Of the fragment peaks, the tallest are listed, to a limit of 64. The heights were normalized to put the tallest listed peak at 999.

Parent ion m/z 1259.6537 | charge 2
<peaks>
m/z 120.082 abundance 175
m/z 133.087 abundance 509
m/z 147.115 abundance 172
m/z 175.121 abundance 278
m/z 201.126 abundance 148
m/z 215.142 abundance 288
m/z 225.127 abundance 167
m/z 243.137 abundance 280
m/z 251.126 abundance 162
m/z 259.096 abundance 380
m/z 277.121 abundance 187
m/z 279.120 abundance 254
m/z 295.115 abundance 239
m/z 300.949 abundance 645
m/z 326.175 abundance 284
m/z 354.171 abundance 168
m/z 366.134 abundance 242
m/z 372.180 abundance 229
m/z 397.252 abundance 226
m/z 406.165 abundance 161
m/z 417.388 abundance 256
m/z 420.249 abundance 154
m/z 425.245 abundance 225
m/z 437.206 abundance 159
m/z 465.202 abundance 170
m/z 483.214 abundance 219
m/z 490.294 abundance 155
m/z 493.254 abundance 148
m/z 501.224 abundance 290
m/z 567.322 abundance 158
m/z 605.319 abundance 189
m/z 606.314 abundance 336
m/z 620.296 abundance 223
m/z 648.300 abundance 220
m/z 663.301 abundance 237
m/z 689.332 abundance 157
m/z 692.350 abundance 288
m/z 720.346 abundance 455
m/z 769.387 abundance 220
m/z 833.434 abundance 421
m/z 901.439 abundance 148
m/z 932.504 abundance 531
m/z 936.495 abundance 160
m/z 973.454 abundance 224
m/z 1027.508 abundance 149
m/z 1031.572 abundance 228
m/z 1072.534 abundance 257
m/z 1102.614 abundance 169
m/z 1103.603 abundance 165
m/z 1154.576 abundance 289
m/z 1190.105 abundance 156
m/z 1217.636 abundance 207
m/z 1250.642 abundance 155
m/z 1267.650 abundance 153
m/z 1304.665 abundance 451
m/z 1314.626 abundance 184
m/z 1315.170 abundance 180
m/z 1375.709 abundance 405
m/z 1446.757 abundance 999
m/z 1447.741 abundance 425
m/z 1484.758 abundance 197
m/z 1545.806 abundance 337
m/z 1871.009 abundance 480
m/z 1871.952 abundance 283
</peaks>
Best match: ELEEFPDLVAASDAVVINSGTWR
Confidence: 0.90
Modifications: none
Formula: C112H172N28O38
Mass error: +21.5 ppm
Explained intensity: 57%
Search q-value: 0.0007
Assignments: 120.082 F immonium, 175.121 y1+, 215.142 a2+, 225.127 b2-H2O+, 243.137 b2+, 259.096 internal EE, 277.121 internal EF, 326.175 internal PDL, 354.171 b3-H2O+, 372.180 b3+, 406.165 internal EEF, 425.245 internal PDLV, 483.214 b4-H2O+, 501.224 b4+, 567.322 internal PDLVAA, 606.314 y5+, 620.296 a5+, 648.300 b5+, 720.346 y6+, 833.434 y7+, 932.504 y8+, 973.454 b8+, 1031.572 y9+, 1072.534 b9+, 1102.614 y10+, 1217.636 y11+, 1250.642 prec-H2O++, 1304.665 y12+, 1375.709 y13+, 1446.757 y14+, 1545.806 y15+, 1871.009 y18+

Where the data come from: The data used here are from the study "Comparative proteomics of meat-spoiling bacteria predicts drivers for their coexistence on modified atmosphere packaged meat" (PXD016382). Conditions of this sample: material: bacterial cells; medium: meat simulation medium; time: exponential growth phase. Digestion protease: trypsin. How were the spectra acquired? On Q Exactive HF-X, using HCD.